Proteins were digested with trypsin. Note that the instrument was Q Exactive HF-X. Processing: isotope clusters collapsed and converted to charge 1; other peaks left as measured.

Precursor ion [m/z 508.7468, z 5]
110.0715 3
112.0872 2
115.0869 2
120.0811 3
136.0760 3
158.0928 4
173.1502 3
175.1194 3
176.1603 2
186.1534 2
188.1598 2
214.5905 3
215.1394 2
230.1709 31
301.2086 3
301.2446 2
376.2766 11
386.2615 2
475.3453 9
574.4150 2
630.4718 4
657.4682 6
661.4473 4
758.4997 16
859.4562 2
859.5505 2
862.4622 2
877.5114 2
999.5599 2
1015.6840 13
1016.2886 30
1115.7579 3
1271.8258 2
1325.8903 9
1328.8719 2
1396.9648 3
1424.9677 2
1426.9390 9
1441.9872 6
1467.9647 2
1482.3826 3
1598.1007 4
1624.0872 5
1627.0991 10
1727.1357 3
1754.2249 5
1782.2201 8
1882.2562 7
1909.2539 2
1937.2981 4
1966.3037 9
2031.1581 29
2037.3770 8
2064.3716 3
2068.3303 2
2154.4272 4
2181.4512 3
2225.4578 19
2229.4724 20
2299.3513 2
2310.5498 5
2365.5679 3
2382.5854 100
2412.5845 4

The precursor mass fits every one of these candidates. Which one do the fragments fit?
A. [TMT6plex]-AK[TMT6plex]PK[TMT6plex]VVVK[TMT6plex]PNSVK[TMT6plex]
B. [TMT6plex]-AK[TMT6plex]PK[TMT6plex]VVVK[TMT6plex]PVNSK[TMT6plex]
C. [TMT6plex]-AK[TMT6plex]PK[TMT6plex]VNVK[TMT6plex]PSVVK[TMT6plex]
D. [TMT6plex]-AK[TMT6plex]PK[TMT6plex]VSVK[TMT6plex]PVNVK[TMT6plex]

Answer: C ([TMT6plex]-AK[TMT6plex]PK[TMT6plex]VNVK[TMT6plex]PSVVK[TMT6plex]).

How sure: 99%
Ions assigned:
* 230.1709 = cleaved tag
* 758.4997 = y5+
* 376.2766 = y1+
* 1325.8903 = b6+
* 1966.3037 = b10+
* 475.3453 = y2+
* 1782.2201 = b8+
* 1882.2562 = y11+
* 1754.2249 = a8+
* 630.4718 = a2+
* 661.4473 = y4+
* 1115.7579 = y6+
* 1396.9648 = a7+
* 301.2086 = b1+
* 574.4150 = y3+
* 1424.9677 = b7+
* 1328.8719 = y8+